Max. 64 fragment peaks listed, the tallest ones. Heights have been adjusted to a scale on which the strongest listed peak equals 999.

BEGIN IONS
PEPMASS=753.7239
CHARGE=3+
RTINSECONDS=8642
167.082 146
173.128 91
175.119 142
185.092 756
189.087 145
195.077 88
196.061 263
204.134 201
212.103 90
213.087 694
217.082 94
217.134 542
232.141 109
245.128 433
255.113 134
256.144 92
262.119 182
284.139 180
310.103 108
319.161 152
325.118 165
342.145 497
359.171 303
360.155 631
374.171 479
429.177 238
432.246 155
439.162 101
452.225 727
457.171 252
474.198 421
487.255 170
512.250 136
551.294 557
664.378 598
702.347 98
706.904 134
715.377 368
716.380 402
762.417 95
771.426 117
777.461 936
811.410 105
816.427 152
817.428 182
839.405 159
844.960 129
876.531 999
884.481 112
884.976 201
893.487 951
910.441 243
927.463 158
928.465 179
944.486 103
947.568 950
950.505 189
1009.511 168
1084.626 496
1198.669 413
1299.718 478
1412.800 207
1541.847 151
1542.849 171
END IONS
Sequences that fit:
1. DPFNPFELTNHAVLLVGYGR (confidence 0.99)
Mods: none
Elemental formula: C105H155N27O29
Calculated mass: 2258.1484 Da
Matched intensity: 78%
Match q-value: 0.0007
Termini: one end was not made by the enzyme
Explained peaks: 175.12 (y1); 185.09 (a2); 195.08 (b2-H2O); 212.10 (internal NP); 213.09 (b2); 217.13 (internal PF-CO); 232.14 (y2); 245.13 (internal PF); 262.12 (internal FN); 342.15 (b3-H2O); 359.17 (internal PFN); 360.16 (b3); 374.17 (internal PFE); 452.23 (y4); 457.17 (b4-NH3); 474.20 (b4); 487.26 (internal PFEL); 551.29 (y5); 664.38 (y6); 702.35 (internal PFELTN); 706.90 (y13 2+); 715.38 (y19 3+); 762.42 (y14-H2O 2+); 771.43 (y14 2+); 777.46 (y7); 844.96 (y15 2+); 876.53 (y8); 884.48 (y16-H2O 2+); 884.98 (y16-NH3 2+); 893.49 (y16 2+); 947.57 (y9); 950.51 (y17 2+); 1084.63 (y10); 1198.67 (y11); 1299.72 (y12); 1412.80 (y13); 1541.85 (y14); 1542.85 (y14 M+1)

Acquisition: This sample is of Dicentrarchus labrax origin. Recorded for this sample: material: liver; time: 85 days of feeding. Protease used: trypsin. The experiment used Q Exactive as its mass spectrometer.